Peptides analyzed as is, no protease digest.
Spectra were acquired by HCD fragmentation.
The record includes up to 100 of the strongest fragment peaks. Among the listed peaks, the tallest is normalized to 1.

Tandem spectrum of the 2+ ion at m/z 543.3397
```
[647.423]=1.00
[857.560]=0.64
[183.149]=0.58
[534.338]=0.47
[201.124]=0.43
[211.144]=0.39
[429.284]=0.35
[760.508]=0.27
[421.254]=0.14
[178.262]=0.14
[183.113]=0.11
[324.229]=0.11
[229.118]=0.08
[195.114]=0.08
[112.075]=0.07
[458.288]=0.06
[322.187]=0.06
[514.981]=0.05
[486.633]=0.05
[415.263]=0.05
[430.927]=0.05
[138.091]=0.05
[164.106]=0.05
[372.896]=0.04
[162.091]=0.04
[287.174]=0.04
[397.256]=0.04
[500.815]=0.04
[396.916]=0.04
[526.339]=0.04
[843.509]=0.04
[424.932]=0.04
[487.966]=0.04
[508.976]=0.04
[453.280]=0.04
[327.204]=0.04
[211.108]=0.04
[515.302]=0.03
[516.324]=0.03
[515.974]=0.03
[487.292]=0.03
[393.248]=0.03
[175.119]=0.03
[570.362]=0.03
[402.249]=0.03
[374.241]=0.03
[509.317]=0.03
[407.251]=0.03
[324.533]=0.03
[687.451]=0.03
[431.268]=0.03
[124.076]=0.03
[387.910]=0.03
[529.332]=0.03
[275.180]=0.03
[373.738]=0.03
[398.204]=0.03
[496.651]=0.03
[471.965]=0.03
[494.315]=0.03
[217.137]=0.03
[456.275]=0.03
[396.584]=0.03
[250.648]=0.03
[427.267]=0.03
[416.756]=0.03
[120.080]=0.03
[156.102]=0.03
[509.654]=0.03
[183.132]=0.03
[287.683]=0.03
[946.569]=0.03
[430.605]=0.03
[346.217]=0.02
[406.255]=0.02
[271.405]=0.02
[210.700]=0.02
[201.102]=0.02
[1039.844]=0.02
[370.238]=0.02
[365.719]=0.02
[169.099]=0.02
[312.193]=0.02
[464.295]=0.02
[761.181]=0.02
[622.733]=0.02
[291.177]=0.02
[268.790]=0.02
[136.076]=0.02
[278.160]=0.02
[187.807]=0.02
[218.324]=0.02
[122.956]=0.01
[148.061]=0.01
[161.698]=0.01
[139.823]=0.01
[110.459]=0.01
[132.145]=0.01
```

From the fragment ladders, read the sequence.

Neutral mass 1084.665 Da (precursor m/z 543.3397, 2+).

y ladder from the C-terminus, baseline water + proton = 19.018:
y1 175.119: +156.101 = R
y2 322.187: +147.068 = F
y3 421.254: +99.067 = V
y4 534.338: +113.084 = L/I
y5 647.423: +113.085 = L/I
y6 760.508: +113.085 = L/I
y7 857.560: +97.052 = P
Taking the last y ion from MH+ leaves 228.11 = possibly D + L/I, or E + V, or M + P

Combined: <gap 228.11>PLLLVFR. These steps give only the mass of each gap. I and L are not distinguished.

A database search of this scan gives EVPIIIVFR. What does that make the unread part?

EV weighs 228.111, for the gap of 228.11.
Its calculated mass is 1084.664 Da, and the precursor gives 1084.665.

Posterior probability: 0.99
Annotation:
120.080 imm F
175.119 y1
183.149 int. PI-CO
201.124 a2
211.108 b2-H2O
211.144 int. PI
229.118 b2
322.187 y2
324.229 int. PII
421.254 y3
429.284 y7 2+
534.338 y4
647.423 y5
760.508 y6
857.560 y7